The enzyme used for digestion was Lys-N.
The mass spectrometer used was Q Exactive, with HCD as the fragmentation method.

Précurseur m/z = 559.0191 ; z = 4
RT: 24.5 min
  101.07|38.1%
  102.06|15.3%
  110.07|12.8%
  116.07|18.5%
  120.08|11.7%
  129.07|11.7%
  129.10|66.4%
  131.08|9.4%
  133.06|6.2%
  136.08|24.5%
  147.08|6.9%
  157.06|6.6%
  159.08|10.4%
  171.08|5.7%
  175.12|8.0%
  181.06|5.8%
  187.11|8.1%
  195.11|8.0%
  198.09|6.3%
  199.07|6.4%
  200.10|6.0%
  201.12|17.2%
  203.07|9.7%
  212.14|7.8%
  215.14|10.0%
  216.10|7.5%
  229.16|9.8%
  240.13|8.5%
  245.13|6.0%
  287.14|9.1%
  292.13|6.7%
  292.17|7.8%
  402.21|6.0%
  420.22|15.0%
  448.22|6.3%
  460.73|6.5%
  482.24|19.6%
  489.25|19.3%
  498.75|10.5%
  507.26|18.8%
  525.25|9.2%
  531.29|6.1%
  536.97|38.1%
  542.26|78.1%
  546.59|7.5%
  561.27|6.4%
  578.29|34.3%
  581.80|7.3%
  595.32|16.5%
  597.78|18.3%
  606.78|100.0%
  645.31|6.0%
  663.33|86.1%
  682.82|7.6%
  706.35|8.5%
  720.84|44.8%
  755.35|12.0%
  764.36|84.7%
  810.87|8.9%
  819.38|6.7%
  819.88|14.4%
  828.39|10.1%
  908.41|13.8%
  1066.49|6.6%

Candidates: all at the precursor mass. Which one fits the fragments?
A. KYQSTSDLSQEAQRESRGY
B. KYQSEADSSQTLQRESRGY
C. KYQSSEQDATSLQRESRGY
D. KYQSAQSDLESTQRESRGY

Option D. Matches among the b and y ions: 5 for A, 6 for B, 5 for C and 15 for D.

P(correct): 0.99
Identified fragments:
y4: 482.24
y7++: 448.22
y8++: 498.75
y9++: 542.26
y10++: 606.78
y11++: 663.33
y12++: 720.84
y13++: 764.36
y14++: 828.39
b2: 292.17
b3: 420.22
b4: 507.26
b5: 578.29
b6: 706.35
b8: 908.41
y9-NH3: 1066.49
y10-H2O++: 597.78
y13-H2O++: 755.35
y14-H2O++: 819.38
y14-NH3++: 819.88
b3-H2O: 402.21
b4-H2O: 489.25
b4-H2O++: 245.13
b5-NH3: 561.27
internal SA-CO: 131.08
internal SA: 159.08
internal QS-H2O: 198.09
internal AQ: 200.10
internal SD: 203.07
internal QS: 216.10
internal QSA: 287.14
internal YQ: 292.13
immonium Q: 101.07
immonium E: 102.06
immonium Y: 136.08